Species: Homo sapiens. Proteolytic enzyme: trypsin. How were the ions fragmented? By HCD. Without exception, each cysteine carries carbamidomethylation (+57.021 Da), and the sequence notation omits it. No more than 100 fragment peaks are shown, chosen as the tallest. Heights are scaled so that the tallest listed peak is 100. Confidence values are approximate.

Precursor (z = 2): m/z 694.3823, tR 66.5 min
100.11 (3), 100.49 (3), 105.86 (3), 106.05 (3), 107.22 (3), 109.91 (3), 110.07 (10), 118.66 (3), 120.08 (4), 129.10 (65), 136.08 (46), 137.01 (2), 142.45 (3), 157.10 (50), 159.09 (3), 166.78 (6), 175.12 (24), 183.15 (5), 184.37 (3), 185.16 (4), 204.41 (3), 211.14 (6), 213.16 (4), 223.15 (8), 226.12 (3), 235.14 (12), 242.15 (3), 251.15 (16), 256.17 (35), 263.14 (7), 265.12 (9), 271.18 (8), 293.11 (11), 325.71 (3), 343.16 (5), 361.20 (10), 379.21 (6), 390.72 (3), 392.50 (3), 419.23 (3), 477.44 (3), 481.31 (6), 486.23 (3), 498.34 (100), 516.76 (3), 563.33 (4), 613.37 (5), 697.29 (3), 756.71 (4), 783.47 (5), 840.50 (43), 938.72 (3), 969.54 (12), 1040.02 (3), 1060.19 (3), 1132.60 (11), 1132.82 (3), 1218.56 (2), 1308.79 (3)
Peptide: (+43.01)-IVYEGGIDPILR (high, 99%)
Modifications: carbamylation on the N-terminus
Calculated monoisotopic mass: 1386.7507 Da
Share of listed intensity explained: 75%
Cleavages seen: 8 of 11
From protein: Eosinophil peroxidase (EPX, P11678)
Position in protein: 509-520
Protein's organism: Homo sapiens
Measured neutral mass: 1386.750 Da
Stretches of unproven order: G6-I7, P9-L11
Peak labels: {"498.34": "y4+", "129.10": "a1+", "157.10": "b1+", "136.08": "immonium Y", "840.50": "y8+", "256.17": "b2+", "175.12": "y1+", "235.14": "internal-VY-CO", "969.54": "y9+", "293.11": "internal-YE", "1132.60": "y10+", "265.12": "internal-YE-CO", "271.18": "y2-NH3+", "263.14": "internal-VY", "481.31": "y4-NH3+", "211.14": "internal-PI", "343.16": "internal-GGID", "183.15": "internal-PI-CO", "783.47": "y7+", "613.37": "y5+", "419.23": "b3+"}